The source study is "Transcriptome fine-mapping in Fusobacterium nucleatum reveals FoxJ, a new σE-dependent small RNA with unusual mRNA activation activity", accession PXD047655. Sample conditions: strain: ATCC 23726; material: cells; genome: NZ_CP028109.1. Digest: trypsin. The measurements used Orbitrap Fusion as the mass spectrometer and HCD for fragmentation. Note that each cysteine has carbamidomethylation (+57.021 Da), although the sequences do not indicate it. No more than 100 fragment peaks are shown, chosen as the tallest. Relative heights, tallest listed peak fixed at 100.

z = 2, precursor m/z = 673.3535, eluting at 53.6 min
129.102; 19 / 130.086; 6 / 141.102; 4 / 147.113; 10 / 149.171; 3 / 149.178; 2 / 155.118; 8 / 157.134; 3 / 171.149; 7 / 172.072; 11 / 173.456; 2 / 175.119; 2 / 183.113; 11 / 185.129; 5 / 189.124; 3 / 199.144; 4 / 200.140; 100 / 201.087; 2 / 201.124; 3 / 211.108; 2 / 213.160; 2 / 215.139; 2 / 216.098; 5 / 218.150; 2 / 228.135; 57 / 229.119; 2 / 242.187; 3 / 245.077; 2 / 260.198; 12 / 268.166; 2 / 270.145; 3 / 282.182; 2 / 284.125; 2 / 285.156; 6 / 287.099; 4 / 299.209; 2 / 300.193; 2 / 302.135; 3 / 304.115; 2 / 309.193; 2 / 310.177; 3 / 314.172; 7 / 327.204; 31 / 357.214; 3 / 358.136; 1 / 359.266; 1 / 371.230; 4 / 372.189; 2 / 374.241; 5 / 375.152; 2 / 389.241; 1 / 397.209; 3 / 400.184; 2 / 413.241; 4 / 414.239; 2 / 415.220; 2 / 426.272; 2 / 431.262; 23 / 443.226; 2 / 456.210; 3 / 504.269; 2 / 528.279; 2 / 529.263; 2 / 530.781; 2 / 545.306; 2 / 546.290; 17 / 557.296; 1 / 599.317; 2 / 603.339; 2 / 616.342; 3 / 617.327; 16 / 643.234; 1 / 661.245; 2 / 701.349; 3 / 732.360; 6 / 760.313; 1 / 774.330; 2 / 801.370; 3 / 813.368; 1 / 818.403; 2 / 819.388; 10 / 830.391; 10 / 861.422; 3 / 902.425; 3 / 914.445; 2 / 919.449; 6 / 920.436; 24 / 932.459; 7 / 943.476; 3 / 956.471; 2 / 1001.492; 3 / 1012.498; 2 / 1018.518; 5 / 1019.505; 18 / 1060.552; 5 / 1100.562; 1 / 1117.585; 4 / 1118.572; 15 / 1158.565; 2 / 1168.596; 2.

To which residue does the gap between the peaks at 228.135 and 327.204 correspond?
That is a gap of 99.069, so it matches valine (V) (residue mass 99.068).

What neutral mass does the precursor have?
A neutral mass of 1344.692 Da follows from (m/z − 1.00728) × 2.

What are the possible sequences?
NIVVTSDAN[+0.9840]GNIK
ID confidence: confident

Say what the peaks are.
147.113 is y1 | 260.198 is y2 | 374.241 is y3 | 431.262 is y4 | 546.290 is y5 | 617.327 is y6 | 732.360 is y7 | 819.388 is y8 | 920.436 is y9 | 1019.505 is y10 | 1118.572 is y11 | 228.135 is b2 | 327.204 is b3 | 426.272 is b4 | 129.102 is y1-H2O | 130.086 is y1-NH3 | 242.187 is y2-H2O | 357.214 is y3-NH3 | 414.239 is y4-NH3 | 529.263 is y5-NH3 | 801.370 is y8-H2O | 902.425 is y9-H2O | 1001.492 is y10-H2O | 1100.562 is y11-H2O | 211.108 is b2-NH3 | 309.193 is b3-H2O | 310.177 is b3-NH3 | 200.140 is a2 | 299.209 is a3 | 171.149 is int(VV-CO) | 172.072 is int(GN) | 183.113 is int(VT-H2O) | 199.144 is int(VV) | 201.124 is int(VT) | 213.160 is int(IV) | 282.182 is int(VVT-H2O) | 285.156 is int(GNI) | 287.099 is int(N[+0.9840]GN) | 300.193 is int(VVT) | 304.115 is int(TSD) | 358.136 is int(AN[+0.9840]GN) | 375.152 is int(TSDA) | 400.184 is int(N[+0.9840]GNI)